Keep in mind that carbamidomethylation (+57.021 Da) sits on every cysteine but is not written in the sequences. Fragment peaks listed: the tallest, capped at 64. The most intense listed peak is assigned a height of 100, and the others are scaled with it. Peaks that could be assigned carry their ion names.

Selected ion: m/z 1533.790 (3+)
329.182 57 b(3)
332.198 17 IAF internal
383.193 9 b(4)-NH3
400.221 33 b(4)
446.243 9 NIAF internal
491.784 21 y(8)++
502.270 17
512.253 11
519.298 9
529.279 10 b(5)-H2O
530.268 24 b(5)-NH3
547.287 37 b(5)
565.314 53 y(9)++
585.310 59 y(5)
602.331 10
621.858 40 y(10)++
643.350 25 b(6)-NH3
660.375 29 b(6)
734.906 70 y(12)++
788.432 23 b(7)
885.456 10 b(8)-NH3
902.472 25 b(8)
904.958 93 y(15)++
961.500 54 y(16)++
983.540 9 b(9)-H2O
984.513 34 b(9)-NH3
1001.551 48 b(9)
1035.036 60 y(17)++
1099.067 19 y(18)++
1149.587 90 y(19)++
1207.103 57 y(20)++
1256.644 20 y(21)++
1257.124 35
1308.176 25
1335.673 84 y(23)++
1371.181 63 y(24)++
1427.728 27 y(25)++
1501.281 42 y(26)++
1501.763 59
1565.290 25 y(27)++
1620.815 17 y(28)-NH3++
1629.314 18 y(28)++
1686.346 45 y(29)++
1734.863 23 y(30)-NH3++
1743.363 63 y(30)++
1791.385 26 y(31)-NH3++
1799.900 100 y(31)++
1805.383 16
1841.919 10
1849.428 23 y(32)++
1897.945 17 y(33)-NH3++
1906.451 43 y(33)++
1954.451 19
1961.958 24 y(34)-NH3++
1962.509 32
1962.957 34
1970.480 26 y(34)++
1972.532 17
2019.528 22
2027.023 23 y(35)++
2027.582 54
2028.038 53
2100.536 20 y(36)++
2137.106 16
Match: TNIAFLQNVLNNQQFLAGTVDTQFID[Dehydrated]ENPELFQLRPAQNR - fair; else TNIAFLQNVLNNQQFLAGTVDTQFIDE[Dehydrated]NPELFQLRPAQNR - speculative
Measured neutral mass: 4598.348 Da

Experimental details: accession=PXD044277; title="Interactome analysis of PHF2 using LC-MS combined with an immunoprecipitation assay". The sample was prepared from Homo sapiens. The study seeks proteins that interact with the histone demethylase PHF2 in liver cancer cells. HepG2 cells expressing Flag/SBP-tagged PHF2 were lysed, and PHF2 complexes were pulled down with either anti-Flag or streptavidin affinity beads, then identified by LC-MS/MS. HepG2 cells transfected with Flag/SBP-PHF2; anti-Flag or streptavidin affinity pull-down; SDS-PAGE, in-gel reduction, alkylation and trypsin digestion; nanoLC (Easy nLC-1000) Q Exactive, data-dependent top-20 MS/MS, 70 min gradient. Protease for the digest: trypsin. The instrument was Q Exactive, and the fragmentation method was HCD.